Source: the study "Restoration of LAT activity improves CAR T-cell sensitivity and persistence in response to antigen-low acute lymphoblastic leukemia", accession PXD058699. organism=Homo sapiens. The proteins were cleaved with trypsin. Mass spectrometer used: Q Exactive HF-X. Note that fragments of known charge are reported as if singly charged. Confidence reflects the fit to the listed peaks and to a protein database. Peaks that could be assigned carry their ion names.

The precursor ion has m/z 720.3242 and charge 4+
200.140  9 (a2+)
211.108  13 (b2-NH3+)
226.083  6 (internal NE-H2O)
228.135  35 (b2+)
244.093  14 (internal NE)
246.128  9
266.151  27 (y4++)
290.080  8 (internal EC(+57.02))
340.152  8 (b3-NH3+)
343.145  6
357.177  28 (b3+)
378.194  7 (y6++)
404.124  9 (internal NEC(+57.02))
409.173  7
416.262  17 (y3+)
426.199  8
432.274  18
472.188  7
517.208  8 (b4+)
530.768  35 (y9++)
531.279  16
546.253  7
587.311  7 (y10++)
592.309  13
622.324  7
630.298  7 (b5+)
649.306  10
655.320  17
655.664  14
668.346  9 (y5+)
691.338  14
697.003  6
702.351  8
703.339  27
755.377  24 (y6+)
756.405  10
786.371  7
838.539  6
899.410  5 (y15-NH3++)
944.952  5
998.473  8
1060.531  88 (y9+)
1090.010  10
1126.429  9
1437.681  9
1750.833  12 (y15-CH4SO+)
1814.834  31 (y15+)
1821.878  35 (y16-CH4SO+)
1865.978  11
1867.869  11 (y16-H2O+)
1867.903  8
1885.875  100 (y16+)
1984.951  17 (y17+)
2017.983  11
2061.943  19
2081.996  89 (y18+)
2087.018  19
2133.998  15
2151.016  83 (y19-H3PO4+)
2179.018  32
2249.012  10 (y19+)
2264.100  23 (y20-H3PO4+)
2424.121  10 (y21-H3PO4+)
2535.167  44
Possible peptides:
1) LNEC(+57.02)IS(+79.97)PVANEM(+15.99)NHLPAHSHDLQR [99%]
Modifications: carbamidomethylation on C4, phosphorylation on S6 and oxidation on M12
Formula: C116H185N38O42PS2
Theoretical neutral mass: 2877.2688 Da
Share of listed intensity explained: 65%
Backbone bonds with an ion: 14 of 23
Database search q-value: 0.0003
From protein: Nuclear autoantigen Sp-100 (SP100, P23497)
Observed mass: 2877.268 Da
Residues whose order the peaks leave open: L1-N2, N10-H14, P16-H18, L22-R24